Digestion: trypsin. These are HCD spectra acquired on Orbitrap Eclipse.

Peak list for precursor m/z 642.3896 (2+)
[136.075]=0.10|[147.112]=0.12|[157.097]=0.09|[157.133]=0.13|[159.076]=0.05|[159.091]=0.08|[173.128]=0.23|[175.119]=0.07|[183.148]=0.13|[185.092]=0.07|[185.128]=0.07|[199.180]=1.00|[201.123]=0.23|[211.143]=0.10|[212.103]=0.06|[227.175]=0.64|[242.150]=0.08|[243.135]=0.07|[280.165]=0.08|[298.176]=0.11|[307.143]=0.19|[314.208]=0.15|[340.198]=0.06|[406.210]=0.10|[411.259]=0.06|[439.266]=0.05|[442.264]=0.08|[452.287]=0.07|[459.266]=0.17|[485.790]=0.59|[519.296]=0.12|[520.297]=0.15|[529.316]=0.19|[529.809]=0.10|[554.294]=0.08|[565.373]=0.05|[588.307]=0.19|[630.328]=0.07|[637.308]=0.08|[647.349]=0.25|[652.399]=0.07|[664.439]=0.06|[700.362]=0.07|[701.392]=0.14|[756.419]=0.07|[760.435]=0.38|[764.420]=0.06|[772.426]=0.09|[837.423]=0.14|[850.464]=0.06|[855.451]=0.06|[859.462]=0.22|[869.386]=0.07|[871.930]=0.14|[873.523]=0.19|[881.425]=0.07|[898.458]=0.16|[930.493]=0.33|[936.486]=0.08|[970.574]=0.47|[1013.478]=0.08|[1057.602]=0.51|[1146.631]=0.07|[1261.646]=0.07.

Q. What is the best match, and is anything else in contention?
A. LLSPLLQIVC[Carbamidomethyl]K, confident

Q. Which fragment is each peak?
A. 199.180 is a2, 227.175 is b2, 485.790 is y8²⁺, 1057.602 is y9, 970.574 is y8, 760.435 is y6, 647.349 is y5, 307.143 is y2, 873.523 is y7, 520.297 is y9-H2O²⁺, 314.208 is b3, 183.148 is internal-PL-CO, 147.112 is y1, 519.296 is y4, 298.176 is internal-LSP, 406.210 is y3, 211.143 is internal-PL, 157.097 is internal-SP-CO, 242.150 is internal-LQ, 280.165 is internal-LSP-H2O, 185.092 is internal-SP, 452.287 is internal-PLLQ, 630.328 is y5-NH3, 664.439 is internal-PLLQIV, 411.259 is b4, 565.373 is internal-PLLQI
Further peaks fit a co-eluting peptide: TVLQIDNNVASALEGINR (3+, m/z 643.01): 175.119 is y1, 201.123 is b2, 442.264 is b4, 459.266 is y4, 588.307 is y5, 701.392 is y6, 772.426 is y7, 859.462 is y8, 898.458 is b8, 930.493 is y9